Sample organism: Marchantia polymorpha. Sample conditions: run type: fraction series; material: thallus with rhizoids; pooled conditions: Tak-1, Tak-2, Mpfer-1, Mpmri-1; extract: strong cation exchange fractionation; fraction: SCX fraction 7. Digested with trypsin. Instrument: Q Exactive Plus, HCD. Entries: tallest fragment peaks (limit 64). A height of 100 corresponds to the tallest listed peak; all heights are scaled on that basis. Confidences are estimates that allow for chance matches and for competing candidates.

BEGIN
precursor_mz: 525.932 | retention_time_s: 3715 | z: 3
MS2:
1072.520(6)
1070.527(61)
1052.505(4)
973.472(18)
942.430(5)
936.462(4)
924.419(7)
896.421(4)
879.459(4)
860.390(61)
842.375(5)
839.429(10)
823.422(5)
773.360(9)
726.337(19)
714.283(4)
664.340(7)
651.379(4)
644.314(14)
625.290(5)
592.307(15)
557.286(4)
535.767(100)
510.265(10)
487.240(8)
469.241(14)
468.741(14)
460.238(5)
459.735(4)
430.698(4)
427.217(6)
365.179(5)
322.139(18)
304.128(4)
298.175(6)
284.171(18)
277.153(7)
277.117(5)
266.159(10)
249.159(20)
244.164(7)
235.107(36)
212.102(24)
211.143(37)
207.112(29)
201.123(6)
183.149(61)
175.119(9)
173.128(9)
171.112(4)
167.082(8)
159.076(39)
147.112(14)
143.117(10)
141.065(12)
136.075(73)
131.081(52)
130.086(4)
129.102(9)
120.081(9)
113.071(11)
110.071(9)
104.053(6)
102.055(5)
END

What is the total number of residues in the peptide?
A total of 14 residues.

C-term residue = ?
Lysine [K].

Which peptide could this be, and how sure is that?
ASAYLPLSESC(cam)IHK
P(correct): 0.99
Alternatives: -

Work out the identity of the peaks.
147.112: y(1)+
284.171: y(2)+
557.286: y(4)+
644.314: y(5)+
773.360: y(6)+
860.390: y(7)+
430.698: y(7)++
973.472: y(8)+
487.240: y(8)++
1070.527: y(9)+
535.767: y(9)++
592.307: y(10)++
159.076: b(2)+
129.102: y(1)-H2O+
130.086: y(1)-NH3+
266.159: y(2)-H2O+
842.375: y(7)-H2O+
141.065: b(2)-H2O+
212.102: b(3)-H2O+
131.081: a(2)+
173.128: int(LS-CO)
183.149: int(LP-CO)
201.123: int(LS)
207.112: int(AY-CO)
211.143: int(LP)
235.107: int(AY)
249.159: int(YL-CO)
277.153: int(YL)
298.175: int(PLS)
304.128: int(SAY-H2O)
322.139: int(SAY)
427.217: int(PLSE)
102.055: immonium E
110.071: immonium H
136.075: immonium Y

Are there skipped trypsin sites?
Zero missed sites.

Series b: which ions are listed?
b2.

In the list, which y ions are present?
y1, y2, y4, y5, y6, y7, y8, y9 and y10.